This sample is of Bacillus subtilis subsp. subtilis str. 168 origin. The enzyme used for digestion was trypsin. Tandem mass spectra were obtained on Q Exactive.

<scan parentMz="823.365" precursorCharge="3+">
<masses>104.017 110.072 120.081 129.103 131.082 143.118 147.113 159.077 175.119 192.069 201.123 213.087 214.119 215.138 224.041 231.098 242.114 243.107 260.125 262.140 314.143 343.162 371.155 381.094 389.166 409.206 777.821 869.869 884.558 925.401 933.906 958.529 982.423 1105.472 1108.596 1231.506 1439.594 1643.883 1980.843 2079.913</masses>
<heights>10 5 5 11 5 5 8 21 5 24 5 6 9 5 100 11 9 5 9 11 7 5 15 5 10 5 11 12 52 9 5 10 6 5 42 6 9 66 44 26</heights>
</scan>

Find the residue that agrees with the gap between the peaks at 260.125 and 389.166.
Measured gap 129.041 versus residue mass 129.043: a match to glutamate (E).

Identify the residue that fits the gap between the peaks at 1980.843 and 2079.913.
Delta = 99.070; match: valine (V) (residue mass 99.068).

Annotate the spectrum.
147.113 y1 +K, 262.140 y2 +D, 409.206 y3 +F, 1231.506 y10, 1439.594 y12 +AH, 777.821 y13++ +D, 869.869 y15++ +AI, 933.906 y16++ +Q, 1980.843 y17 +N, 2079.913 y18 +V, 159.077 b2 +TG, 260.125 b3 +T, 389.166 b4 +E, 129.103 y1-H2O, 925.401 y16-NH3++, 982.423 y17-NH3++, 242.114 b3-H2O, 371.155 b4-H2O, 131.082 a2, 314.143 int. NQA, 343.162 int. EVN, 110.072 imm(H), 120.081 imm(F)

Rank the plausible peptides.
TGTEVNQAIDAHQDESESFFDK
Posterior probability: 99%